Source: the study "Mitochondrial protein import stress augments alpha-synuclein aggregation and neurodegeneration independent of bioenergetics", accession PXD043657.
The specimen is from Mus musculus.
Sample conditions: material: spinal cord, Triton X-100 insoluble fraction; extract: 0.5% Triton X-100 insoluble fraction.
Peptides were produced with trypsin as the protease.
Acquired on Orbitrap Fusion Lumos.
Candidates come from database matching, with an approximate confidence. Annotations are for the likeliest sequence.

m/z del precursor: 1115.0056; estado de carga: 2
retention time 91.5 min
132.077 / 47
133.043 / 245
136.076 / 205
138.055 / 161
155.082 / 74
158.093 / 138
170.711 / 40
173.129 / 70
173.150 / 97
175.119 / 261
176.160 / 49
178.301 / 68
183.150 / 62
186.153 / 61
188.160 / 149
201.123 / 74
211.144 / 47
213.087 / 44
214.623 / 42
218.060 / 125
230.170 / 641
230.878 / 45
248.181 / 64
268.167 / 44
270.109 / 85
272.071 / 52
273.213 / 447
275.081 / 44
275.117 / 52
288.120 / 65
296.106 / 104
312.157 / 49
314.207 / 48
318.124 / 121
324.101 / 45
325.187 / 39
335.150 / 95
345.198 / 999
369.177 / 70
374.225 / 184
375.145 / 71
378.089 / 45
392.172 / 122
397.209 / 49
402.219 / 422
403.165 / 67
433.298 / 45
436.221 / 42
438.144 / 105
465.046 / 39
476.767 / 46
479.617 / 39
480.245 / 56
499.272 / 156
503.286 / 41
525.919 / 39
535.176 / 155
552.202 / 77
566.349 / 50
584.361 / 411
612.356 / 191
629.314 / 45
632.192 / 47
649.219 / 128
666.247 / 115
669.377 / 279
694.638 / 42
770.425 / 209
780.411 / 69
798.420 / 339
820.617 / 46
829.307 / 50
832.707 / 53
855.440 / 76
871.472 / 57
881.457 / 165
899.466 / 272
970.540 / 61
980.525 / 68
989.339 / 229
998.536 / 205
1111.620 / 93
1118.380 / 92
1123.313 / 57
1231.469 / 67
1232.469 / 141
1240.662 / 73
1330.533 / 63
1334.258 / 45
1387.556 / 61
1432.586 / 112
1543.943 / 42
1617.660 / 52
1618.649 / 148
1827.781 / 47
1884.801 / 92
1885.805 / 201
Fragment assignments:
mz,ion
175.119,y(1) +R
335.150,y(2) +C[Carbamidomethyl]
392.172,y(3) +G
552.202,y(4) +C[Carbamidomethyl]
666.247,y(5) +N
829.307,y(6) +Y
989.339,y(7) +C[Carbamidomethyl]
1118.380,y(8) +E
1231.469,y(9) +L
1330.533,y(10) +V
1617.660,y(13) +GET
1827.781,y(15) +PL
1884.801,y(16) +G
345.198,b(1) +[TMT6plex]-D
402.219,b(2) +G
499.272,b(3) +P
612.356,b(4) +L
669.377,b(5) +G
798.420,b(6) +E
899.466,b(7) +T
998.536,b(8) +V
1111.620,b(9) +L
1240.662,b(10) +E
158.093,y(1)-NH3
318.124,y(2)-NH3
375.145,y(3)-NH3
535.176,y(4)-NH3
649.219,y(5)-NH3
780.411,b(6)-H2O
881.457,b(7)-H2O
980.525,b(8)-H2O
374.225,a(2)
584.361,a(4)
770.425,a(6)
871.472,a(7)
970.540,a(8)
155.082,int. GP
173.129,int. TV-CO
183.150,int. PL-CO
201.123,int. TV
211.144,int. PL
218.060,int. C[Carbamidomethyl]G
268.167,int. GPL
270.109,int. GET-H2O
275.081,int. NC[Carbamidomethyl]
288.120,int. GET
296.106,int. C[Carbamidomethyl]Y-CO
314.207,int. TVL
324.101,int. C[Carbamidomethyl]Y
325.187,int. GPLG
378.089,int. C[Carbamidomethyl]GC[Carbamidomethyl]
397.209,int. PLGE
403.165,int. LEC[Carbamidomethyl]
438.144,int. C[Carbamidomethyl]YN
133.043,C(cam) immonium
136.076,Y immonium
230.170,tag ion
1885.805,y(16) isotope
Leading candidate: [TMT6plex]-DGPLGETVLEC[Carbamidomethyl]YNC[Carbamidomethyl]GC[Carbamidomethyl]R
Confidence in the match: 99%
Mods: a TMT 6/10/11-plex tag on the N-terminus, carbamidomethylation on C11, carbamidomethylation on C14 and carbamidomethylation on C16
Chemical formula: C88[13C]4H146N25[15N]O32S3
Theoretical neutral mass: 2227.9863 Da
Mass error: +4.6 ppm
Explained intensity: 75%
Backbone bonds with an ion: 16 of 16
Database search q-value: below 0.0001
From protein: Regulator of nonsense transcripts 1 (Upf1, Q9EPU0)
Protein positions: 168-184